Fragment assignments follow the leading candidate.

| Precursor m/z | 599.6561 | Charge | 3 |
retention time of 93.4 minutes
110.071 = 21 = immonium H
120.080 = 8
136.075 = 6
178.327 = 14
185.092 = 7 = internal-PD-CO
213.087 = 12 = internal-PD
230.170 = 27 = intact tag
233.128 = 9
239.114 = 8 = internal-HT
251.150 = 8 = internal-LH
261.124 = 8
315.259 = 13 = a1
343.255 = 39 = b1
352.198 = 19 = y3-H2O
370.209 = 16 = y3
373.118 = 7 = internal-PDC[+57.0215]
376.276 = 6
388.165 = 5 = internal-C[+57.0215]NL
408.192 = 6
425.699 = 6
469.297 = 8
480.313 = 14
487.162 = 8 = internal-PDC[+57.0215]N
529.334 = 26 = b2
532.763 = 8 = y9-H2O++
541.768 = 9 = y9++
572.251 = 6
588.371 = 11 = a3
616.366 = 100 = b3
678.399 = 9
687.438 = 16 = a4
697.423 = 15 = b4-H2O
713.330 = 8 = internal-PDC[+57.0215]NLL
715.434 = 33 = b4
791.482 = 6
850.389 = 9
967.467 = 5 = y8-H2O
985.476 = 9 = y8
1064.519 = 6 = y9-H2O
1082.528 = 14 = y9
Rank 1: [+229.1629]-LWSVPDC[+57.0215]NLLHTL
Confidence: 0.99
Theoretical neutral mass: 1795.9494 Da; Precursor error: -1.6 ppm; Share of listed intensity explained: 80%; Backbone bonds with an ion: 6 of 12; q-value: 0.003; From protein: U4/U6 small nuclear ribonucleoprotein Prp4 (PRPF4, O43172); Location: 257-269; Taxon: Homo sapiens; Neutral mass: 1795.946 Da; Specificity: one end was not made by the enzyme; Order not fixed by the main ion series: D6-L10, H11-L13

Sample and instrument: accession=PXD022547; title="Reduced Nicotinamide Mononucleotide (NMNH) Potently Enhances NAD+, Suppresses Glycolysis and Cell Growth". Organism: Homo sapiens. The sample: material: cultured cells. Proteolytic enzyme: trypsin. Fragmentation was carried out by HCD, with Orbitrap Fusion Lumos as the instrument.